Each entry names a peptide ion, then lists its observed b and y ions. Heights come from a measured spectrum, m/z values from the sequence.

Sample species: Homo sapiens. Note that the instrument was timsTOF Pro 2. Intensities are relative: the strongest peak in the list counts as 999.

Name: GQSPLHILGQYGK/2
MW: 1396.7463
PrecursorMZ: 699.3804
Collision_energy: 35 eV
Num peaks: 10
495.256 915 y4
552.278 352 y5
620.315 394 b6
733.399 338 b7
778.446 802 y7
846.483 886 b8
903.505 141 b9
915.505 999 y8
1028.589 380 y9
1212.674 661 y11

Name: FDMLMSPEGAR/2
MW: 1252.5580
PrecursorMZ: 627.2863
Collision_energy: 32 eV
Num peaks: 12
263.103 706 b2
394.143 431 b3
507.227 534 b4
529.273 370 y5
616.305 551 y6
638.268 534 b5
747.345 999 y7
860.429 551 y8
991.470 646 y9
1008.417 215 b9
1079.454 370 b10
1106.497 224 y10

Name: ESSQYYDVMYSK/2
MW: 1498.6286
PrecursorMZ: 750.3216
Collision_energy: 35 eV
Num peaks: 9
217.082 999 b2
397.208 364 y3
528.249 495 y4
595.236 252 b5
627.317 654 y5
742.344 196 y6
905.407 504 y7
1068.471 392 y8
1283.561 205 y10

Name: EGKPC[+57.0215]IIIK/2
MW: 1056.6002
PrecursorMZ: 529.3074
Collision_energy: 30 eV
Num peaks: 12
260.197 132 y2
315.166 188 b3
373.281 377 y3
486.365 146 y4
572.250 135 b5
646.396 132 y5
685.334 277 b6
743.448 999 y6
798.418 181 b7
871.543 149 y7
911.502 178 b8
928.565 195 y8

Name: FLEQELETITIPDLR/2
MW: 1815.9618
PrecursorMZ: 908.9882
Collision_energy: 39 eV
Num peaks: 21
261.160 140 b2
288.203 125 y2
390.202 130 b3
403.230 262 y3
500.283 999 y4
518.261 86 b4
613.367 348 y5
647.304 218 b5
714.414 446 y6
760.388 221 b6
827.499 280 y7
889.430 174 b7
928.546 52 y8
990.478 158 b8
1057.589 176 y9
1103.562 148 b9
1170.673 130 y10
1204.610 26 b10
1299.715 176 y11
1317.694 86 b11
1427.774 135 y12

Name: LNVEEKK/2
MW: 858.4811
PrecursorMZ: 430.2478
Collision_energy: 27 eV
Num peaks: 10
228.134 152 b2
275.208 118 y2
327.203 102 b3
404.250 98 y3
456.245 120 b4
533.293 166 y4
585.288 38 b5
632.361 733 y5
713.383 88 b6
746.404 999 y6

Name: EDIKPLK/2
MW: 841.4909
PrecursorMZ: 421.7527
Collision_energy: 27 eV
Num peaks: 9
245.077 272 b2
260.197 250 y2
357.250 393 y3
358.161 173 b3
485.345 999 y4
583.309 204 b5
598.429 130 y5
696.393 250 b6
713.456 544 y6

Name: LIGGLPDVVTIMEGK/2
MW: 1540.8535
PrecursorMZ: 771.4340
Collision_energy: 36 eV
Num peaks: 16
227.175 430 b2
333.177 76 y3
341.218 833 b4
454.302 749 b5
464.217 395 y4
577.301 500 y5
666.382 166 b7
678.349 389 y6
777.417 368 y7
864.519 194 b9
876.486 409 y8
965.567 402 b10
991.513 375 y9
1088.566 999 y10
1258.671 208 y12
1315.693 340 y13

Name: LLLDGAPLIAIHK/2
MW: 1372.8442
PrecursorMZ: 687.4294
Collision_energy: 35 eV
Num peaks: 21
227.175 300 b2
284.172 219 y2
340.259 314 b3
397.256 292 y3
455.286 213 b4
468.293 143 y4
512.308 191 b5
581.377 382 y5
583.345 340 b6
680.398 123 b7
694.461 196 y6
791.514 999 y7
793.482 199 b8
862.551 168 y8
906.566 264 b9
919.572 500 y9
977.603 79 b10
1034.599 606 y10
1090.687 135 b11
1147.683 222 y11
1260.767 132 y12

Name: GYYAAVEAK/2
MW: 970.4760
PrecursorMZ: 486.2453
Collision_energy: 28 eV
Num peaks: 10
218.150 606 y2
221.092 436 b2
347.193 308 y3
384.155 351 b3
446.261 298 y4
517.298 537 y5
588.335 999 y6
751.398 951 y7
754.341 266 b7
914.462 218 y8

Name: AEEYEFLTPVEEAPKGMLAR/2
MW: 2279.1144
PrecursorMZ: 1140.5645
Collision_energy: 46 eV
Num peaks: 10
493.193 999 b4
622.235 939 b5
769.304 679 b6
772.450 300 y7
843.487 559 y8
882.388 839 b7
983.436 519 b8
1297.693 959 y12
1398.741 719 y13
1437.642 559 b12

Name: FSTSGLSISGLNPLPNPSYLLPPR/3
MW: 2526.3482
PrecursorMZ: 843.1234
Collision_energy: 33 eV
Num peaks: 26
369.224 243 y3
471.774 365 y8^2+
482.309 211 y4
577.322 999 y10^2+
593.293 301 b6
595.393 259 y5
680.325 423 b7
682.390 370 y12^2+
739.412 470 y13^2+
758.456 217 y6
793.409 227 b8
845.488 53 y7
867.981 349 y16^2+
880.441 248 b9
924.523 280 y17^2+
937.463 127 b10
942.541 201 y8
968.039 365 y18^2+
1050.547 285 b11
1053.091 307 y20^2+
1056.584 169 y9
1147.131 534 y22^2+
1153.636 338 y10
1164.589 328 b12
1261.642 116 b13
1374.726 227 b14